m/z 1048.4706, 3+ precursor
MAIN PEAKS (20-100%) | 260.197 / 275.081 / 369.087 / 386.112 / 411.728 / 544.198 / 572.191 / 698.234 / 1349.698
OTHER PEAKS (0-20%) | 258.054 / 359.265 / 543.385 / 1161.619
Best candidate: C(+39.99)NQWSGLSEGSVTC(+57.02)SSASTTEDC(+57.02)IALVLK
Chance of being right: 40%
What each peak is: 260.197 (y2 +LK) | 359.265 (y3 +V) | 543.385 (y5 +AL) | 1161.619 (y10) | 1349.698 (y12 +ST) | 258.054 (b2 +C(+39.99)N) | 386.112 (b3 +Q) | 572.191 (b4 +W) | 369.087 (b3-NH3) | 698.234 (b6-H2O) | 544.198 (a4)

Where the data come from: The sample comes from Homo sapiens. Neutrophils in RPMI with 2% AB serum stimulated 4 h; NETs released by micrococcal nuclease, captured on Strataclean beads, on-bead trypsin digestion; nanoLC C18 1 h gradient, Q Exactive HF positive DDA top-10 HCD, label-free quantification. Recorded for this sample: material: neutrophil extracellular trap proteins (nuclease-released); treatment: A23187 (calcium ionophore); dose: 3.8 µM; time: 4 h stimulation; medium: RPMI 1640 with 2% human AB serum. Digested with trypsin.